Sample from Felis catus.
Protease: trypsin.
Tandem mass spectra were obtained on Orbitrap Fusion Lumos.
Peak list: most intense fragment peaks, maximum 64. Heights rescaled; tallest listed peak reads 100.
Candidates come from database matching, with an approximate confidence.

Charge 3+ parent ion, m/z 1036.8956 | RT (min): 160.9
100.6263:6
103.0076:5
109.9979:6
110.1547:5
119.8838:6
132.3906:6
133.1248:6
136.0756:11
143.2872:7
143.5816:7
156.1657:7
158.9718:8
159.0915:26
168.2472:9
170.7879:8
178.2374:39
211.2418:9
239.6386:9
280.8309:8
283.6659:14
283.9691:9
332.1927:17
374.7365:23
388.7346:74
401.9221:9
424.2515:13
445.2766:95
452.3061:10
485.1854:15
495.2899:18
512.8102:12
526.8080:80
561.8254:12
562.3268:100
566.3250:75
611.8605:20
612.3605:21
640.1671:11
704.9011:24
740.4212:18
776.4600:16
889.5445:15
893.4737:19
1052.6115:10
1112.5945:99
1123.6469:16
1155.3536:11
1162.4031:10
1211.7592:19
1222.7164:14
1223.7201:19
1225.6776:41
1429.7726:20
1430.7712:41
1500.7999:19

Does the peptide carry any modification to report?
Yes. Modification list: a TMT 6/10/11-plex tag on the N-terminus.

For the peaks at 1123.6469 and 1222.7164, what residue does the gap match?
The difference is 99.0695, which corresponds to valine (V), residue mass 99.0684.

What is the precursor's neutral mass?
From (m/z − 1.00728) × 3 we get 3107.665 Da.

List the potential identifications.
(tmt)-GHAAPILYAVWAEAGFLPEEELLNLR (prob. 0.99)

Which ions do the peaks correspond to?
immonium Y (136.0756), immonium W (159.0915), b4²⁺ (283.6659), b5²⁺ (332.1927), b6²⁺ (388.7346), b2 (424.2515), b7²⁺ (445.2766), int. PEEE (485.1854), b3 (495.2899), b8²⁺ (526.8080), b9²⁺ (562.3268), b4 (566.3250), b10²⁺ (611.8605), b10²⁺ 13C (612.3605), b11²⁺ (704.9011), b12²⁺ (740.4212), b6 (776.4600), b7 (889.5445), b8 (1052.6115), y9 (1112.5945), b9 (1123.6469), b10 (1222.7164), b10 13C (1223.7201), y10 (1225.6776), y12 (1429.7726), y13 (1500.7999)

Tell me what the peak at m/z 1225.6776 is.
m/z 1225.6776 corresponds to y10, i.e. the last 10 residues (LPEEELLNLR), charge 1+.

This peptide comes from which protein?
Transketolase (TKT, A0ABI7YVR3), residues 76 to 101.

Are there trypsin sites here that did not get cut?
No.

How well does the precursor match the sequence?
theoretical_mz=1036.8955; error=+0.1 ppm.